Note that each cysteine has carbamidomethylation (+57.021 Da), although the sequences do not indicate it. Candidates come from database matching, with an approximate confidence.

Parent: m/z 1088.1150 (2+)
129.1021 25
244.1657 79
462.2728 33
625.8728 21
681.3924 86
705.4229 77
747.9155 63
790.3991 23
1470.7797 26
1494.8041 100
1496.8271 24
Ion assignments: y2 244.17, y7 705.42, y16 1494.80, y16++ 747.92, b7 681.39, b16 1470.78, y1-H2O 129.10
Peptide: LKAEPAAPPAAPSTPAPPPAVPK
Est. probability: 60%
Competing matches: n/a
Observed mass: 2174.215 Da

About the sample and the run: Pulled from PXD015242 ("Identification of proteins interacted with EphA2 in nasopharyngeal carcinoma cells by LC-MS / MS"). Sample source (organism): Homo sapiens. The sample: strain: 5-8F nasopharyngeal carcinoma cell line; material: cell lysate; health: nasopharyngeal carcinoma; extract: anti-EphA2 co-immunoprecipitate, SDS-PAGE in-gel tryptic digest. Enzyme: trypsin. Fragmentation was carried out by HCD, with Q Exactive as the instrument.